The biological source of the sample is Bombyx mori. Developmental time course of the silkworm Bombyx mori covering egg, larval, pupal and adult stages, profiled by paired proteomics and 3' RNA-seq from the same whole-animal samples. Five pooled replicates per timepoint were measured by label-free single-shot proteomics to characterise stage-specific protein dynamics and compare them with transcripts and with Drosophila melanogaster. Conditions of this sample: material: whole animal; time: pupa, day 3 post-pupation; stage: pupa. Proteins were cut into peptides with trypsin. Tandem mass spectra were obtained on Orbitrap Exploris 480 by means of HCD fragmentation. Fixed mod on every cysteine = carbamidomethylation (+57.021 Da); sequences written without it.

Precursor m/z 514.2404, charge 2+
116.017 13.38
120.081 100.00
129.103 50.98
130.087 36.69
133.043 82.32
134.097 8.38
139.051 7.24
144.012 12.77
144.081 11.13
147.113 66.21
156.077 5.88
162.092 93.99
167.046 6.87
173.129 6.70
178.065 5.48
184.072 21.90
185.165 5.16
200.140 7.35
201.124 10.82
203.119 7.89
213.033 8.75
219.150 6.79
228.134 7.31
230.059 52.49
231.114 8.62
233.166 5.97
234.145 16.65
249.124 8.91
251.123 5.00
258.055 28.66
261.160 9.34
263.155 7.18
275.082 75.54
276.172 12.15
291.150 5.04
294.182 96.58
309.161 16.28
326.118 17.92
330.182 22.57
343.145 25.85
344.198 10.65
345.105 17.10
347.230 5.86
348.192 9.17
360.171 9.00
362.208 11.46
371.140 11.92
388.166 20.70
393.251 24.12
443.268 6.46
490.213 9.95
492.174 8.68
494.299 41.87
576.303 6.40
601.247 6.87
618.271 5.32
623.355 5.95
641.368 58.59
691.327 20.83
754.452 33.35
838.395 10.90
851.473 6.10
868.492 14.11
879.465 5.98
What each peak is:
y1 147.11
y2 234.15
y3 347.23
y5 576.30
y6 691.33
y7 838.40
y1-H2O 129.10
y1-NH3 130.09
a1 162.09
a2 309.16
internal DND 345.11
internal FDND 492.17
imm. F 120.08
Leading candidate: [Acetyl]-FFDNDISK
How sure: 90%
Chemical formula: C47H66N10O16; Monoisotopic mass: 1026.4658 Da; Share of listed intensity explained: 33%; Cleavages seen: 6 of 7; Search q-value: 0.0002